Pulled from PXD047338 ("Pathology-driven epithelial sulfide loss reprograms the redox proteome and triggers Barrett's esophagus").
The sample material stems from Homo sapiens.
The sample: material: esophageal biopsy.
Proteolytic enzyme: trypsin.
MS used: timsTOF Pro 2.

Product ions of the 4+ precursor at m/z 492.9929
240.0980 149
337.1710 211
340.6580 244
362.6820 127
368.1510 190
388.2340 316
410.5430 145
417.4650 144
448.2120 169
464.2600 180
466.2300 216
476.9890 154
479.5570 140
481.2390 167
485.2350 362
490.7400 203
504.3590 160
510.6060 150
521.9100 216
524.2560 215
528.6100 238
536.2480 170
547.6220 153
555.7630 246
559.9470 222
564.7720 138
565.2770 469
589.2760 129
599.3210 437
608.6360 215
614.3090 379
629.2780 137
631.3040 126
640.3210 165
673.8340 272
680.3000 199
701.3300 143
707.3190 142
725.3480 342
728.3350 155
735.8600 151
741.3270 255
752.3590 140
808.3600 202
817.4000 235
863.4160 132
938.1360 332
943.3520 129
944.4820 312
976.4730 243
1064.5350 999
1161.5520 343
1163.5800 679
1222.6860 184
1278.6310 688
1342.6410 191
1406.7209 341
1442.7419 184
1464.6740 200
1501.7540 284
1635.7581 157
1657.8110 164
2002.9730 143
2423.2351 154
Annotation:
- y4+, 388.2340
- y10++, 564.7720
- y11++ +V, 614.3090
- y12+ +D, 1342.6410
- y12+++, 448.2120
- y13++ +K, 735.8600
- y14+++ +L, 528.6100
- y10-CH4SO+, 1064.5350
- y10-H2O++, 555.7630
- y12-CH4SO+, 1278.6310
- b2-NH3+, 240.0980
- b3-H2O+, 368.1510
- b4-H2O+, 481.2390
- b6-NH3+, 725.3480
- b6-H2O++, 362.6820
- b14-NH3+, 1635.7581
Likeliest peptide: QQELKDVGHRDQM[+15.9949]AAAR [0.90]
Mods: oxidation on M13
Elemental formula: C79H133N29O28S
Error: -8.7 ppm
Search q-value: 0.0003
Taxon: Homo sapiens